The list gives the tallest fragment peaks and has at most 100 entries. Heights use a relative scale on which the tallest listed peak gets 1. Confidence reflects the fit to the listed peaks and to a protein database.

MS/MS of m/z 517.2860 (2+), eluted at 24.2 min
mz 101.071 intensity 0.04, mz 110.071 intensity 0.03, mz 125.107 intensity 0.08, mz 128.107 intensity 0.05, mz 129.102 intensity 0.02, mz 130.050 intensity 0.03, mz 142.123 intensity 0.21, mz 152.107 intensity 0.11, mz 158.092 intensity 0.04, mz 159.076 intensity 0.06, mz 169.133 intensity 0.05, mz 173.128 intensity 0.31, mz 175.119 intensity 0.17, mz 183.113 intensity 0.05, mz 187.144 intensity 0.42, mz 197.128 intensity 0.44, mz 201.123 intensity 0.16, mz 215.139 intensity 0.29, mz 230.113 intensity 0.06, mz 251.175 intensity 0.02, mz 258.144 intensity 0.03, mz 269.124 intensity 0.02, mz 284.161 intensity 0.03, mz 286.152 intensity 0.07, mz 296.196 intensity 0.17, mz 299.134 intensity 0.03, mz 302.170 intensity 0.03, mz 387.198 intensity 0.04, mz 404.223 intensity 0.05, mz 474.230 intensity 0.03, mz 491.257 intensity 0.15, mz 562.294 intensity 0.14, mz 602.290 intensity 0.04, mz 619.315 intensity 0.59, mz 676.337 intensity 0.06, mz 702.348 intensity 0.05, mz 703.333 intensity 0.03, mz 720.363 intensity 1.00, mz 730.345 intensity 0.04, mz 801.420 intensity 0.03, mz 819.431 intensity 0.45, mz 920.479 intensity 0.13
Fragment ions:
m/z 175.119: y1 +R
m/z 404.223: y3 +TQ
m/z 491.257: y4 +S
m/z 562.294: y5 +A
m/z 619.315: y6 +G
m/z 720.363: y7 +T
m/z 819.431: y8 +V
m/z 920.479: y9 +T
m/z 215.139: b2 +LT
m/z 158.092: y1-NH3
m/z 286.152: y2-NH3
m/z 387.198: y3-NH3
m/z 474.230: y4-NH3
m/z 602.290: y6-NH3
m/z 702.348: y7-H2O
m/z 703.333: y7-NH3
m/z 801.420: y8-H2O
m/z 197.128: b2-H2O
m/z 296.196: b3-H2O
m/z 187.144: a2
m/z 159.076: internal-TG
m/z 173.128: internal-TV-CO
m/z 183.113: internal-TV-H2O
m/z 201.123: internal-TV
m/z 230.113: internal-TQ
m/z 258.144: internal-VTG
m/z 284.161: internal-TVT-H2O
m/z 302.170: internal-TVT
m/z 101.071: imm Q
Candidate: LTVTGASTQR
Conf.: 99%
Modified residues: none
Elemental formula: C42H76N14O16
Theoretical neutral mass: 1032.5564 Da
Backbone bonds with an ion: 8 of 9
From protein: SIMPL domain-containing protein (Synpcc7942_2326, Q31KR3)
Location: 46-55
Protein's organism: Synechococcus elongatus

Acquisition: Organism of origin: Synechococcus elongatus PCC 7942 = FACHB-805. The protein sample was treated with trypsin for digestion. Measurements were performed with Q Exactive as the instrument.